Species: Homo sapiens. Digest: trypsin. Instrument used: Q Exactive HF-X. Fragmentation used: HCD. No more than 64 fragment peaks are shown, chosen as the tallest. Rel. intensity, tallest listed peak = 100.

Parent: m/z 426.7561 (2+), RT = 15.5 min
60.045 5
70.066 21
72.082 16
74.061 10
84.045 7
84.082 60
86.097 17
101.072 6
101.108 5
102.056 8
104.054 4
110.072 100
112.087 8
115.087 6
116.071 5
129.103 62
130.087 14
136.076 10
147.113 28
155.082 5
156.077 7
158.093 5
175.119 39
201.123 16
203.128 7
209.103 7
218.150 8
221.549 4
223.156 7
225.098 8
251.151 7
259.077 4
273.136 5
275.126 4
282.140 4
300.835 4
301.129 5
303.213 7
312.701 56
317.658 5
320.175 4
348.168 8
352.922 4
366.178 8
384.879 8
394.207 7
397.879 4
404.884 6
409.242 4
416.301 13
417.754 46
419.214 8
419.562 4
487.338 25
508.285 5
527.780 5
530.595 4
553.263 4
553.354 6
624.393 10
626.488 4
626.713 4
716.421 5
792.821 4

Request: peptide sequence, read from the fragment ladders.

Precursor record: m/z 426.7561 | charge 2+ | neutral mass 851.498 Da.

Take water plus a proton (19.018) as the start and read the y series from the C-terminus:
y1 175.119: +156.101 = R
y2 303.213: +128.094 = K
y3 416.301: +113.088 = L/I
y4 487.338: +71.037 = A
y5 624.393: +137.055 = H
Gap between the last y ion and the whole peptide (MH+): 228.11 = tentatively D + L/I, or E + V, or M + P, order unknown

That gives (228.11 Da)HALKR; these steps do not settle the rest. Read L as L or I.

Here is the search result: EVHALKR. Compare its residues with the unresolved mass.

EV weighs 228.111, for the gap of 228.11.
The peptide's calculated mass is 851.498 Da.

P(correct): 0.95
Peak identities:
mz,ion
72.082,Imm-V
84.045,Imm-E-H2O
84.082,Imm-K-NH3
86.097,Imm-L/I
101.108,Imm-K
102.056,a1
110.072,Imm-H
112.087,Imm-R-NH3
158.093,y1-NH3
175.119,y1
201.123,a2
209.103,internal HA
303.213,y2
312.701,y5^2
348.168,b3-H2O
366.178,b3
416.301,y3
417.754,parent-H2O^2
487.338,y4
624.393,y5